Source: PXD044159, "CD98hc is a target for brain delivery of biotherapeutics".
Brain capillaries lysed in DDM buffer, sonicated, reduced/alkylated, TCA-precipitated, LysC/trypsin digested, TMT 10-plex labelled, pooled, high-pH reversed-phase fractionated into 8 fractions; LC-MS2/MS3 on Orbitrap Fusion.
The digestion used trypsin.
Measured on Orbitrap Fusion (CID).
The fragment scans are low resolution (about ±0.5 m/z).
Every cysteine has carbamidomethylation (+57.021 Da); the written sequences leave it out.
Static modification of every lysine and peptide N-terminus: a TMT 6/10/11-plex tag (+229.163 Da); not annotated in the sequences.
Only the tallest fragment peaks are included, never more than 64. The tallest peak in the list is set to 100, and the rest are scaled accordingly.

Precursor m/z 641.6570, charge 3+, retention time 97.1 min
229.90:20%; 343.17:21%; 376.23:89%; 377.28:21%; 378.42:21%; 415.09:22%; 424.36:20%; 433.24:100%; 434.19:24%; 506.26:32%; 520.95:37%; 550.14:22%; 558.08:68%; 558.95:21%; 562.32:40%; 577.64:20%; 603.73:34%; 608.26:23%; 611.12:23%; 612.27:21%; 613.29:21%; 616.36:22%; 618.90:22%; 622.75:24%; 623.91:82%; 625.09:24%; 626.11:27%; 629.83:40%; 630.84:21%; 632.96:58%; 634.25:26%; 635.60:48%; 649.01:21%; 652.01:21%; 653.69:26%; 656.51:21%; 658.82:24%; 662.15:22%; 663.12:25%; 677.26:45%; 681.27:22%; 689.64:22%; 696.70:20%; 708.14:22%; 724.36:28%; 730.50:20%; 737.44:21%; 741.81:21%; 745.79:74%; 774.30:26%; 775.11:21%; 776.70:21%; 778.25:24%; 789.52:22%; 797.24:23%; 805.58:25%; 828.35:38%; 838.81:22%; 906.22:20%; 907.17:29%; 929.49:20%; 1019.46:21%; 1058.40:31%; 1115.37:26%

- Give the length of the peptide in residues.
  Residues: 13.

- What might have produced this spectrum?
  LPQMETEGMDEGK
Assignment confidence: 99%
Next best: none

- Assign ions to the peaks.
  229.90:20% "?"; 343.17:21% "b1"; 376.23:89% "y1"; 377.28:21% "y1 isotope"; 378.42:21% "?"; 415.09:22% "?"; 424.36:20% "?"; 433.24:100% "y2"; 434.19:24% "y2 isotope"; 506.26:32% "?"; 520.95:37% "b7-H2O^2"; 550.14:22% "?"; 558.08:68% "b8^2"; 558.95:21% "?"; 562.32:40% "y3"; 577.64:20% "?"; 603.73:34% "?"; 608.26:23% "?"; 611.12:23% "?"; 612.27:21% "?"; 613.29:21% "?"; 616.36:22% "?"; 618.90:22% "?"; 622.75:24% "?"; 623.91:82% "b9^2"; 625.09:24% "?"; 626.11:27% "?"; 629.83:40% "?"; 630.84:21% "?"; 632.96:58% "?"; 634.25:26% "?"; 635.60:48% "prec-H2O^3"; 649.01:21% "?"; 652.01:21% "?"; 653.69:26% "?"; 656.51:21% "?"; 658.82:24% "?"; 662.15:22% "?"; 663.12:25% "?"; 677.26:45% "y4"; 681.27:22% "b10^2 or b4-H2O"; 689.64:22% "?"; 696.70:20% "?"; 708.14:22% "?"; 724.36:28% "?"; 730.50:20% "?"; 737.44:21% "?"; 741.81:21% "?"; 745.79:74% "b11^2"; 774.30:26% "b12^2"; 775.11:21% "?"; 776.70:21% "?"; 778.25:24% "?"; 789.52:22% "?"; 797.24:23% "?"; 805.58:25% "?"; 828.35:38% "b5"; 838.81:22% "?"; 906.22:20% "?"; 907.17:29% "?"; 929.49:20% "b6"; 1019.46:21% "?"; 1058.40:31% "b7"; 1115.37:26% "?"

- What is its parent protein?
  E3 ubiquitin-protein ligase UBR4 (UBR4, Q5T4S7), residues 2596 to 2608.